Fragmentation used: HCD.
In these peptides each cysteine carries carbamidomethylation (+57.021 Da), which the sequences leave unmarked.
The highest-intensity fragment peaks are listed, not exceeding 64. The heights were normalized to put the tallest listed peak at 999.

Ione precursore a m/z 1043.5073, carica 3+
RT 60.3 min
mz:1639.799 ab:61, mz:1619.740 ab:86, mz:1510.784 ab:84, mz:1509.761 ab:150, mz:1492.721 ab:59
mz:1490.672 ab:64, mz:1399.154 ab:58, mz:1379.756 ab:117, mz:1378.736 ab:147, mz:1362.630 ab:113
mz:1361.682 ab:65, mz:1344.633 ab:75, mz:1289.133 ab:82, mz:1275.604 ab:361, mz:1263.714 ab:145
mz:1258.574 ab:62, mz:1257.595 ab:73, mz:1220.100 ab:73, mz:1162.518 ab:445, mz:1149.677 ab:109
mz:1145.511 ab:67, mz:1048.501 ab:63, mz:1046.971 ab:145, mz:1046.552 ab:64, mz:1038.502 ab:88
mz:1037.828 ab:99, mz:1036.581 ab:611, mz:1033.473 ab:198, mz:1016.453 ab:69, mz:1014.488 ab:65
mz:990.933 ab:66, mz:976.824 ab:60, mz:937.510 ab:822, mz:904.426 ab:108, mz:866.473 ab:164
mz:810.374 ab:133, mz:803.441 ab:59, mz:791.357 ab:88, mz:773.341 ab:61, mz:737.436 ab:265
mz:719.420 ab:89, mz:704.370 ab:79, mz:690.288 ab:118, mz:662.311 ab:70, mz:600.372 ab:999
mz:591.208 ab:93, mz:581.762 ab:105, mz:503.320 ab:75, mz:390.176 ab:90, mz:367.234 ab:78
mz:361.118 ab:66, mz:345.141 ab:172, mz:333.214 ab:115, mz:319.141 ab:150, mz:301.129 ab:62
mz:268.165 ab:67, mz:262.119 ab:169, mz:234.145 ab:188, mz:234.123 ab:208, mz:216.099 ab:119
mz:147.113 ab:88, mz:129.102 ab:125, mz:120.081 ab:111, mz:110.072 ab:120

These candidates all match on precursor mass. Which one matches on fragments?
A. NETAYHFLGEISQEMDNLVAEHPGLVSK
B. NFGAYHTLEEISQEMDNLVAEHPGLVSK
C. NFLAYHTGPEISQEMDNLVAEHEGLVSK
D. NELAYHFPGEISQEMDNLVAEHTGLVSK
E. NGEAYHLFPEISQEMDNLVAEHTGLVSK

NFGAYHTLEEISQEMDNLVAEHPGLVSK, labeled B. b and y ion matches: 24 for A, 28 for B, 6 for C, 4 for D and 4 for E.

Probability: 99%
Marked peaks: 110.072 immonium H | 120.081 immonium F | 129.102 y1-H2O | 147.113 y1 | 216.099 internal-SQ | 234.123 a2 | 234.145 y2 | 262.119 b2 | 268.165 internal-PGL | 301.129 b3-H2O | 319.141 b3 | 333.214 y3 | 345.141 internal-SQE | 361.118 internal-MDN | 367.234 internal-PGLV | 390.176 b4 | 503.320 y5 | 581.762 b10++ | 600.372 y6 | 719.420 y7-H2O | 737.436 y7 | 773.341 b7-H2O | 791.357 b7 | 810.374 b14++ | 866.473 y8 | 904.426 b8 | 937.510 y9 | 1016.453 b9-NH3 | 1033.473 b9 | 1036.581 y10 | 1037.828 p-NH3+++ | 1046.971 b18++ | 1149.677 y11 | 1162.518 b10 | 1220.100 y22++ | 1257.595 b11-H2O | 1258.574 b11-NH3 | 1263.714 y12 | 1275.604 b11 | 1344.633 b12-H2O | 1362.630 b12 | 1378.736 y13 | 1490.672 b13 | 1509.761 y14 | 1619.740 b14